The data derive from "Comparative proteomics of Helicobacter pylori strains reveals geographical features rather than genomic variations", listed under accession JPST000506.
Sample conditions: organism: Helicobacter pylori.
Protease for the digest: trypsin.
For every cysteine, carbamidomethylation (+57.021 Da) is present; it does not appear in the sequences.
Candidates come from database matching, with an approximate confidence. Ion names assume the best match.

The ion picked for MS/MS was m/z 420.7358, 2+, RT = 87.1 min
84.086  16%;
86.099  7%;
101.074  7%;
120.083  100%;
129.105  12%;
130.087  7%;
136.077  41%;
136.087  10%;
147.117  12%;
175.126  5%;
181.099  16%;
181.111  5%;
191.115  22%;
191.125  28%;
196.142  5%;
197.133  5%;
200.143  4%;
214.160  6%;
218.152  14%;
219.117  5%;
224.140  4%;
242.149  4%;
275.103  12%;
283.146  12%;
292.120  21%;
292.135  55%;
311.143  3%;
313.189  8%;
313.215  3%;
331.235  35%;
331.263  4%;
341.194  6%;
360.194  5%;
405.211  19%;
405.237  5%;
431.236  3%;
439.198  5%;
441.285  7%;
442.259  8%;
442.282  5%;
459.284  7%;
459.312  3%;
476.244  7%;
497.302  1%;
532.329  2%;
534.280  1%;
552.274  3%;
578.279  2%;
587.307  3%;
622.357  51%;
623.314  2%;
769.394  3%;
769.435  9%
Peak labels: 86.099 [imm. L/I], 120.083 [imm. F], 130.087 [y1-NH3], 136.077 [imm. Y], 191.115 [a2], 218.152 [y2], 242.149 [int QL], 313.189 [int QLA], 331.235 [y3], 405.211 [int YQL], 439.198 [int FYQ], 441.285 [y4-H2O], 442.259 [y4-NH3], 459.284 [y4], 622.357 [y5], 623.314 [b5], 769.435 [y6]
Sequence: AFYQLAK
Est. probability: 0.99
Not ruled out: -
Molecular formula: C41H61N9O10; Mass error: +3.5 ppm; Matched intensity: 53%; Cleavages seen: 5 of 6; From protein: Alanine--tRNA ligase (alaS, P56452); Position in protein: 692-698; Neutral mass: 839.457 Da